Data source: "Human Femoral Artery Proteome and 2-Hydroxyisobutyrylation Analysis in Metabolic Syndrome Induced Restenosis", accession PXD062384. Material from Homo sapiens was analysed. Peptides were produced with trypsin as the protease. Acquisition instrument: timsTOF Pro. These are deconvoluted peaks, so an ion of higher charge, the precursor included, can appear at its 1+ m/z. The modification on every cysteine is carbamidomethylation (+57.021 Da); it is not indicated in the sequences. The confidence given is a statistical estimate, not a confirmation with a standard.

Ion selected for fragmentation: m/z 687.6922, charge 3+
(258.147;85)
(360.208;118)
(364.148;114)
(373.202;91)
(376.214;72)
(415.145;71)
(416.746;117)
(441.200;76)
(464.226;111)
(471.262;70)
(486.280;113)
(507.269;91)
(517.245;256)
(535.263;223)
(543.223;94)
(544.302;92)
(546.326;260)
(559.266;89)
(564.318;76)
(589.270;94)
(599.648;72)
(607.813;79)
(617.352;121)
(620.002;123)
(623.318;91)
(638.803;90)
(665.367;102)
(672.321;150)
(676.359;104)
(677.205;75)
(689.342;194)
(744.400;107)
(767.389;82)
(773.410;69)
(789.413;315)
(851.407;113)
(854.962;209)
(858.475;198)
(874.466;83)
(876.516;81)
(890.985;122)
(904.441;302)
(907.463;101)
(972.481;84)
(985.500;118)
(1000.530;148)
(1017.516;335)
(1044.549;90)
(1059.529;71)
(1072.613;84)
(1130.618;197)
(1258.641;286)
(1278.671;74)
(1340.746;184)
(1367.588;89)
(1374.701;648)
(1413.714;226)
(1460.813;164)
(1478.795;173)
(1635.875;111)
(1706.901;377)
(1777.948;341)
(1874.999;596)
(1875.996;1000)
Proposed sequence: ADPAAASHPLLLN[+0.9840]GDATVAQK
Est. probability: 0.99
Mods: deamidation on N13 | Molecular formula: C89H145N25O31 | Theoretical neutral mass: 2060.0538 Da | Precursor error: +0.5 ppm | Matched intensity: 39% | Bond coverage: 9 of 20 | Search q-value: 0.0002 | Species: Homo sapiens
Fragment assignments:
(258.147;85) = y2-NH3
(360.208;118) = none
(364.148;114) = none
(373.202;91) = none
(376.214;72) = none
(415.145;71) = none
(416.746;117) = none
(441.200;76) = none
(464.226;111) = none
(471.262;70) = none
(486.280;113) = none
(507.269;91) = none
(517.245;256) = none
(535.263;223) = int. PAAASH
(543.223;94) = none
(544.302;92) = none
(546.326;260) = y5
(559.266;89) = none
(564.318;76) = none
(589.270;94) = none
(599.648;72) = none
(607.813;79) = none
(617.352;121) = none
(620.002;123) = none
(623.318;91) = none
(638.803;90) = none
(665.367;102) = none
(672.321;150) = none
(676.359;104) = none
(677.205;75) = none
(689.342;194) = none
(744.400;107) = none
(767.389;82) = none
(773.410;69) = none
(789.413;315) = y8
(851.407;113) = none
(854.962;209) = none
(858.475;198) = none
(874.466;83) = none
(876.516;81) = none
(890.985;122) = none
(904.441;302) = y9
(907.463;101) = none
(972.481;84) = none
(985.500;118) = none
(1000.530;148) = none
(1017.516;335) = y10
(1044.549;90) = b11
(1059.529;71) = none
(1072.613;84) = none
(1130.618;197) = none
(1258.641;286) = none
(1278.671;74) = none
(1340.746;184) = y13
(1367.588;89) = none
(1374.701;648) = none
(1413.714;226) = none
(1460.813;164) = none
(1478.795;173) = none
(1635.875;111) = y16
(1706.901;377) = y17
(1777.948;341) = y18
(1874.999;596) = y19
(1875.996;1000) = y19 isotope